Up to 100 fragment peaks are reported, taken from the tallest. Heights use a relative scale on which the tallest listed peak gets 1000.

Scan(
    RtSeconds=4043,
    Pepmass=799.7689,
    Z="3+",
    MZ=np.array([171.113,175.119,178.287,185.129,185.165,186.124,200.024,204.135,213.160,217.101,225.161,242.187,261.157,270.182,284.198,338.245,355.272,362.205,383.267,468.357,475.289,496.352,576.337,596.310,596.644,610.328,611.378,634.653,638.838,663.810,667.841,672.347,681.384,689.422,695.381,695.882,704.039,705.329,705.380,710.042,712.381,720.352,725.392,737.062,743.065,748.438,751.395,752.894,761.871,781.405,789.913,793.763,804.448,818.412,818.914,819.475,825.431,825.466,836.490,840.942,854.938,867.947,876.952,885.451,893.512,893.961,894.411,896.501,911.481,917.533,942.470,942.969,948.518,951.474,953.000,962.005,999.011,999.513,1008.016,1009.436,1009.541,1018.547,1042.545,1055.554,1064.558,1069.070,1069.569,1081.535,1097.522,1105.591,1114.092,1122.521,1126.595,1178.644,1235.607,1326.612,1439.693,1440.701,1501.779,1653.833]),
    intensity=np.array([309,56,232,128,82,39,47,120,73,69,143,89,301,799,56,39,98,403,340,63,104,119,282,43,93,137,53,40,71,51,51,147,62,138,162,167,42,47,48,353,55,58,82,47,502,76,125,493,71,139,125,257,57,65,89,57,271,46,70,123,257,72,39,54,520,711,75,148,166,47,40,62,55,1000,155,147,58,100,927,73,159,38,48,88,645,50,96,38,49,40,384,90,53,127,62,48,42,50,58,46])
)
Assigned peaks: 204.135 (y2 +GK), 261.157 (y3 +G), 362.205 (y4 +T), 475.289 (y5 +I), 576.337 (y6 +T), 689.422 (y7 +I), 836.490 (y8 +F), 893.512 (y9 +G), 1178.644 (y12 +GLD), 725.392 (y14++ +RD), 789.913 (y15++ +E), 825.431 (y16++ +A), 893.961 (y17++ +H), 951.474 (y18++ +D), 1008.016 (y19++ +L), 1064.558 (y20++ +L), 710.042 (y20+++), 1114.092 (y21++ +V), 743.065 (y21+++), 171.113 (b2 +GI), 270.182 (b3 +V), 383.267 (b4 +L), 496.352 (b5 +L), 611.378 (b6 +D), 748.438 (b7 +H), 819.475 (b8 +A), 948.518 (b9 +E), 610.328 (b11++ +RD), 638.838 (b12++ +G), 695.381 (b13++ +L), 752.894 (b14++ +D), 781.405 (b15++ +G), 854.938 (b16++ +F), 911.481 (b17++ +I), 962.005 (b18++ +T), 1018.547 (b19++ +I), 1069.070 (b20++ +T), 186.124 (y2-H2O), 885.451 (y17-NH3++), 942.470 (y18-H2O++), 942.969 (y18-NH3++), 999.011 (y19-H2O++), 999.513 (y19-NH3++), 1055.554 (y20-H2O++), 953.000 (b18-H2O++), 1009.541 (b19-H2O++), 242.187 (a3), 355.272 (a4), 468.357 (a5), 793.763 (parent-H2O+++), 185.165 (int(IV-CO)), 213.160 (int(IV)), 695.882 (b13++ 13C), 1069.569 (b20++ 13C)
Assignment: GIVLLDHAERDGLDGFITITGGK
Estimated probability: 99%
Modified residues: none | Theoretical neutral mass: 2396.2700 Da | Intensity explained: 79% | Bond coverage: 19 of 22 | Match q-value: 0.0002 | Protein: Anaerobic glycerol-3-phosphate dehydrogenase subunit A (glpA, P0A9C1) | Residues: 332-354 | Organism: Escherichia coli | Neutral mass: 2396.285 Da

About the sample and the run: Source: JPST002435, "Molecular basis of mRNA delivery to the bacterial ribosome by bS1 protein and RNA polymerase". Source species: Escherichia coli. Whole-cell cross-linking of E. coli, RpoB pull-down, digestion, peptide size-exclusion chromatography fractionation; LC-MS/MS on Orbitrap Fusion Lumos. The sample: fraction: peptide SEC fraction 7. Proteins were subjected to digestion with trypsin. Spectra were recorded on Orbitrap Fusion Lumos using HCD fragmentation.